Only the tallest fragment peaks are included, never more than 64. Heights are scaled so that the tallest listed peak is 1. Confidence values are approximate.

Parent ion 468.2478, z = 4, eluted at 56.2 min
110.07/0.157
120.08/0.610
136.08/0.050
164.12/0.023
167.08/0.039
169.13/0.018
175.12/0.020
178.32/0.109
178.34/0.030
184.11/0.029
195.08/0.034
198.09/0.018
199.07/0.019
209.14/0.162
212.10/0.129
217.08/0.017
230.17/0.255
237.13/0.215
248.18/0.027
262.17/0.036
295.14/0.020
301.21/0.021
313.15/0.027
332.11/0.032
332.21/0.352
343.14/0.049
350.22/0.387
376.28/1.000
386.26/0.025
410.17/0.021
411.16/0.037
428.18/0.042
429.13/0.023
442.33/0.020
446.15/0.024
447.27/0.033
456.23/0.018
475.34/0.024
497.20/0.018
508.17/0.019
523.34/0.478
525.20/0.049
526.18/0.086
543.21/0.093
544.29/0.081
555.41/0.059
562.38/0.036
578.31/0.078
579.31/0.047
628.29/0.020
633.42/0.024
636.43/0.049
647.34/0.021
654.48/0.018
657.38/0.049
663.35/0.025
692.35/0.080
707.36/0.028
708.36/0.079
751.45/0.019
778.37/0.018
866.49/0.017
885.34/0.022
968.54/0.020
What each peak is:
mz,ion
376.28,y_1
523.34,y_2
262.17,y_2 2+
636.43,y_3
751.45,y_4
237.13,b_2
350.22,b_3
447.27,b_4
578.31,b_5
692.35,b_6
332.21,b_3-H2O
209.14,a_2
184.11,internal-NP-CO
199.07,internal-TD-H2O
212.10,internal-NP
217.08,internal-TD
295.14,internal-PNT-H2O
313.15,internal-PNT
332.11,internal-TDD
343.14,internal-PMN
428.18,internal-PNTD
446.15,internal-NTDD
456.23,internal-IPMN
543.21,internal-PNTDD
110.07,H immonium
120.08,F immonium
230.17,whole tag
Sequences that fit:
* HVIPMNPNTDDLFK[+229.1629] (99%)
Modifications: a TMT 6/10/11-plex tag on K14 | Error: -2.0 ppm | Matched intensity: 78% | Bond coverage: 9 of 13 | Precursor neutral mass: 1868.962 Da | Order not shown by the fragments: H1-V2, P7-D10

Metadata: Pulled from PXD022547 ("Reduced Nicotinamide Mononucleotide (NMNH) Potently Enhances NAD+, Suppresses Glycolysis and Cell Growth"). The sample comes from Homo sapiens. Recorded for this sample: material: cultured cells. The peptides come from proteins digested with trypsin. The spectra come from Orbitrap Fusion Lumos, and fragmentation was by HCD.